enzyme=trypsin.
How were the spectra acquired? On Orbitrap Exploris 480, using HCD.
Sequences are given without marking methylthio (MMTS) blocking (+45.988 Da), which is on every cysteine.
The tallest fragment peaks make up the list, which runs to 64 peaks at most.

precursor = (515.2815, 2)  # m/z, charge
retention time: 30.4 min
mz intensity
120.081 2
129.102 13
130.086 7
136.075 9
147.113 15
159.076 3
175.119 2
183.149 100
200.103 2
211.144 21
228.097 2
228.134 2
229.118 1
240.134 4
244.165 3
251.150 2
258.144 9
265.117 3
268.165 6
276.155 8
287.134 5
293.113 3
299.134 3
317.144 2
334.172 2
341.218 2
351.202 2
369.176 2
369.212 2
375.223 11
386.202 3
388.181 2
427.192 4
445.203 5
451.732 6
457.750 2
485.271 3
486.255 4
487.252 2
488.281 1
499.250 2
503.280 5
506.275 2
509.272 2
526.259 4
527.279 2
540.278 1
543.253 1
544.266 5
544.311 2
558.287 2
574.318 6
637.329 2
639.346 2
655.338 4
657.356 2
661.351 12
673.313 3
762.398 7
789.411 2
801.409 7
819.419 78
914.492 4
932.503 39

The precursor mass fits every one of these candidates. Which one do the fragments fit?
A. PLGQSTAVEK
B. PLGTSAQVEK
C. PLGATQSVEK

B
Totals of matched b and y ions: 9 for A, 14 for B and 9 for C.

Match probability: 99%
Fragment annotation: 147.113 is y1, 276.155 is y2, 375.223 is y3, 503.280 is y4, 574.318 is y5, 661.351 is y6, 762.398 is y7, 819.419 is y8, 932.503 is y9, 211.144 is b2, 268.165 is b3, 369.212 is b4, 527.279 is b6, 655.338 is b7, 129.102 is y1-H2O, 130.086 is y1-NH3, 258.144 is y2-H2O, 485.271 is y4-H2O, 486.255 is y4-NH3, 801.409 is y8-H2O, 914.492 is y9-H2O, 457.750 is y9-H2O(2+), 351.202 is b4-H2O, 509.272 is b6-H2O, 637.329 is b7-H2O, 183.149 is a2, 341.218 is a4, 506.275 is parent-H2O(2+), 159.076 is int. GT, 200.103 is int. AQ, 228.134 is int. QV, 229.118 is int. VE, 287.134 is int. SAQ, 317.144 is int. GTSA, 386.202 is int. SAQV, 388.181 is int. TSAQ